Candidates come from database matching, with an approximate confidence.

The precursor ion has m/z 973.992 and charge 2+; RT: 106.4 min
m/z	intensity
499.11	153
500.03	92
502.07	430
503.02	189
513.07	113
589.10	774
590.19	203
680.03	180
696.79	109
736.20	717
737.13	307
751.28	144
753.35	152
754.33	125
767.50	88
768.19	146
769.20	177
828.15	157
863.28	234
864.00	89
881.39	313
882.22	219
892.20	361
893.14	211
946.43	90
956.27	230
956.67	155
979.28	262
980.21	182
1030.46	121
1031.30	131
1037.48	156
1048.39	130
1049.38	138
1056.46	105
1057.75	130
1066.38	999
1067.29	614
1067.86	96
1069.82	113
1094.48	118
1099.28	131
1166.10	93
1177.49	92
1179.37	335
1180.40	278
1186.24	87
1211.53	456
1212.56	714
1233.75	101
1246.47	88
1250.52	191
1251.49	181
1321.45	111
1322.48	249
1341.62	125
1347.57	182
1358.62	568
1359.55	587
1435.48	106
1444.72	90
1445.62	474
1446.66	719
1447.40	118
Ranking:
* ELAQALAAISSGVFSPDDR [99%]
Mods: none; Chemical formula: C84H135N23O30; Monoisotopic mass: 1945.9745 Da; Matched intensity: 65%; Cleavages seen: 11 of 18; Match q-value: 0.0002; Measured neutral mass: 1945.969 Da; Stretches of unproven order: E1-Q4, G12-V13, P16-R19
Assignments:
499.11	153	unassigned
500.03	92	unassigned
502.07	430	y4
503.02	189	y4 iso1
513.07	113	b5
589.10	774	y5
590.19	203	unassigned
680.03	180	unassigned
696.79	109	unassigned
736.20	717	y6
737.13	307	y6 iso1
751.28	144	b8-NH3
753.35	152	y15 2+
754.33	125	unassigned
767.50	88	unassigned
768.19	146	b8
769.20	177	unassigned
828.15	157	unassigned
863.28	234	b9-H2O
864.00	89	unassigned
881.39	313	b9
882.22	219	b9 iso1
892.20	361	y8
893.14	211	y8 iso1
946.43	90	unassigned
956.27	230	unassigned
956.67	155	unassigned
979.28	262	y9
980.21	182	y9 iso1
1030.46	121	unassigned
1031.30	131	unassigned
1037.48	156	b11-H2O
1048.39	130	y10-H2O
1049.38	138	unassigned
1056.46	105	unassigned
1057.75	130	unassigned
1066.38	999	y10
1067.29	614	y10 iso1
1067.86	96	unassigned
1069.82	113	unassigned
1094.48	118	b12-H2O
1099.28	131	unassigned
1166.10	93	unassigned
1177.49	92	unassigned
1179.37	335	y11
1180.40	278	y11 iso1
1186.24	87	unassigned
1211.53	456	b13
1212.56	714	unassigned
1233.75	101	unassigned
1246.47	88	unassigned
1250.52	191	y12
1251.49	181	y12 iso1
1321.45	111	y13
1322.48	249	unassigned
1341.62	125	b14-NH3
1347.57	182	unassigned
1358.62	568	b14
1359.55	587	b14 iso1
1435.48	106	unassigned
1444.72	90	unassigned
1445.62	474	b15
1446.66	719	unassigned
1447.40	118	unassigned

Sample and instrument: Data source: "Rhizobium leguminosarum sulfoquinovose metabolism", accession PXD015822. The biological material was derived from Rhizobium cf. leguminosarum. For digestion, trypsin was used. Precursors were fragmented using CID; instrument: LTQ Orbitrap Elite. Fragments were measured at unit resolution, so match them within 0.5 m/z.